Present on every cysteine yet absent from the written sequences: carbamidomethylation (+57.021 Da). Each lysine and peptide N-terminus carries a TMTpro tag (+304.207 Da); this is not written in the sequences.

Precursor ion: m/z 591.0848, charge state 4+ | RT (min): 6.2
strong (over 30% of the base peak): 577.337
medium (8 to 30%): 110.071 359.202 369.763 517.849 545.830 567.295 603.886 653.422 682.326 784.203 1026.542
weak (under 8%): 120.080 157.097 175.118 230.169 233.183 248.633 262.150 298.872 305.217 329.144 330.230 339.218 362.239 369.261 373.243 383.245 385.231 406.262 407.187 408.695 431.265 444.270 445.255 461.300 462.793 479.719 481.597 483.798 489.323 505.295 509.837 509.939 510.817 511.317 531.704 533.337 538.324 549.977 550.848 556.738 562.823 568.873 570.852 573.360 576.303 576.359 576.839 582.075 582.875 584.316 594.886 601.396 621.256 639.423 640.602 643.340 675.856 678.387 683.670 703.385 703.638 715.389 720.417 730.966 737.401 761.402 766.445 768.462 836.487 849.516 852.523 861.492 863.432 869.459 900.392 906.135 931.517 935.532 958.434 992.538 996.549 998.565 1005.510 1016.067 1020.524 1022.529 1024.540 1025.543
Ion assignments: 110.071: imm(H), 175.118: y1, 248.633: y4^2, 262.150: y2, 359.202: y3, 369.261: b1^2, 407.187: y7^2, 461.300: b3^2, 517.849: b4^2, 567.295: y5, 594.886: b6-H2O^2, 603.886: b6^2, 653.422: b7^2, 682.326: y6, 900.392: y8
Top hit: KPSITAVVGSMDAHPSR
Conf.: 99%
Modified residues: only the fixed ones
Formula: C90[13C]14H175N25[15N]4O30S
Precursor error: -1.3 ppm
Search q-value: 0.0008
Taxon: Homo sapiens
Observed mass: 2360.310 Da
Residues whose order the peaks leave open: P2-S3, T5-A6, V8-G9

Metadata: This sample is of Homo sapiens origin. Experimental condition: run type: fraction series; material: spinal cord tissue; extract: high-pH reversed-phase peptide fraction; fraction: 24. Peptides were generated by digestion with trypsin. How were the spectra acquired? On Orbitrap Astral, using HCD.